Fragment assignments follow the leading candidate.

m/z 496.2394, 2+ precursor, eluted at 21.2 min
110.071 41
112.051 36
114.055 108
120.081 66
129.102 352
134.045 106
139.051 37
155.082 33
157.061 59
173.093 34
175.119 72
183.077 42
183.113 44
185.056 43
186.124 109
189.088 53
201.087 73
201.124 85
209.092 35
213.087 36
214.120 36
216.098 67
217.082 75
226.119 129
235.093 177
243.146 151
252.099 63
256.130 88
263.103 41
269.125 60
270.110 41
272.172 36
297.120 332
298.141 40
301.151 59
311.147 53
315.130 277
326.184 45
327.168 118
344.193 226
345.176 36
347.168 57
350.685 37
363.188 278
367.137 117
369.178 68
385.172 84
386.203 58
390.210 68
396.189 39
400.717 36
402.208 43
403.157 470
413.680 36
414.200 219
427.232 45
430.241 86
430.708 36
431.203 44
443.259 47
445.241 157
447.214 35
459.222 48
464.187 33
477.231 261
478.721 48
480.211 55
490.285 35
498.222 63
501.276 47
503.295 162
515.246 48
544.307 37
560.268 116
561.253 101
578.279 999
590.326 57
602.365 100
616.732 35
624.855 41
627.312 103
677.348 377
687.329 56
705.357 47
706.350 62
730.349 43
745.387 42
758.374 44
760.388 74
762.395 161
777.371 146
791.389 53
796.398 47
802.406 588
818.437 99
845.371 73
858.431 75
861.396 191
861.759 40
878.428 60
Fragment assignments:
114.055  b1
134.045  y1
173.093  a2
183.077  b2-H2O
183.113  internal-VT-H2O
186.124  internal-NV-CO
201.087  b2
201.124  internal-VT
214.120  internal-NV
216.098  internal-TN
217.082  y2-H2O
235.093  y2
243.146  internal-NK
297.120  b3-H2O
301.151  internal-SNV
315.130  b3
326.184  internal-TNK-H2O
344.193  internal-TNK
345.176  y3-H2O
363.188  y3
386.203  a4
396.189  b4-H2O
414.200  b4
430.708  y8-H2O 2+
431.203  y8-NH3 2+
443.259  internal-VTNK
445.241  internal-TNKT
459.222  y4-H2O
477.231  y4
498.222  b5-NH3
515.246  b5
560.268  y5-H2O
561.253  y5-NH3
578.279  y5
677.348  y6
791.389  y7
858.431  b8
861.396  y8-NH3
878.428  y8
Match: [Acetyl]-ASNVTNKTD
P(correct): 99%
Alternatives: none found
Molecular formula: C39H66N12O18; Theoretical neutral mass: 990.4618 Da; Precursor mass error: +2.5 ppm; Matched intensity: 52%; Cleavages seen: 8 of 8; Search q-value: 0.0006; Neutral mass: 990.464 Da; Order not fixed by the main ion series: none
Further peaks fit a co-eluting peptide: FDNDAASPR, 2+, precursor 496.73. Ions: y1 175.119, b2 263.103, y2 272.172, y4 430.241, y5 501.276, y7 730.349, y8 845.371

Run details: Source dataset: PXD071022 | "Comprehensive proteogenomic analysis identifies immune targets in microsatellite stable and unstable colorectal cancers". The sample under study is from Homo sapiens. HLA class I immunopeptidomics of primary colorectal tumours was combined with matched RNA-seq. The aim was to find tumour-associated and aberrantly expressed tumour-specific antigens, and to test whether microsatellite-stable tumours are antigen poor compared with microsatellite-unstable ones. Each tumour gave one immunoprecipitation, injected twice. Conditions of this sample: material: primary tumor tissue (colon); clinical group: colorectal adenocarcinoma; extract: HLA class I peptides (W6/32 immunoprecipitation). No digest: the peptides were measured without adding a protease. Which instrument? Orbitrap Ascend.